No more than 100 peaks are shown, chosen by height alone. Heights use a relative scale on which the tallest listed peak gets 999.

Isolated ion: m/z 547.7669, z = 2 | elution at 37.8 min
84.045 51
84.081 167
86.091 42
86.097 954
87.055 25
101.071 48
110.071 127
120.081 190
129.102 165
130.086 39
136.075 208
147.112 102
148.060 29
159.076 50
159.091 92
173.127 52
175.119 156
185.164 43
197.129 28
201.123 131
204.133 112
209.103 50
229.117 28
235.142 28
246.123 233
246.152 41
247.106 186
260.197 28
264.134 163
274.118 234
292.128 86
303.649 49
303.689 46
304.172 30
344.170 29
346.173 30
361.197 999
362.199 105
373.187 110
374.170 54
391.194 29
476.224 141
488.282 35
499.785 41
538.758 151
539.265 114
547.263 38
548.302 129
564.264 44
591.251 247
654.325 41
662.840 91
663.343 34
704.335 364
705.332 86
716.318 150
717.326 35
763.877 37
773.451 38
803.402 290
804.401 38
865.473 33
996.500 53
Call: QYVIDDWR - 99%
PTMs: none | Intensity explained: 66% | Neutral mass: 1093.519 Da | Residues the ladder does not order: Q1-Y2
Matched peaks:
y2	361.197
immonium L/I	86.097
y5	704.335
y6	803.402
y4	591.251
b2-H2O	274.118
immonium Y	136.075
a2	264.134
y1	175.119
precursor-H2O(2+)	538.758
b6-H2O	716.318
y3	476.224
int. ID-CO	201.123
b3-H2O	373.187
y2+i	362.199
immonium W	159.091
y5+i	705.332
b2	292.128
b3-NH3	374.170
immonium Q-NH3	84.045
a1	101.071
y6+i	804.401
b6-H2O+i	717.326
b3	391.194
y2-NH3	344.170
int. ID	229.117

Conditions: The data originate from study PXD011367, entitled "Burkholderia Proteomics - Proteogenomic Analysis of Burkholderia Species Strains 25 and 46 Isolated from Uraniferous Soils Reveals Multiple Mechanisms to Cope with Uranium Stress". Species sampled: Burkholderia sp. H5.7(2011). Sample conditions: strain: SRS-46; genome: SAMN08567954; material: cells; treatment: untreated (no uranium); dose: 0 µM uranium; time: 1 day; medium: 4 M medium with 0.04% yeast extract. Digestion protease: trypsin. What were the spectra measured on? Q Exactive.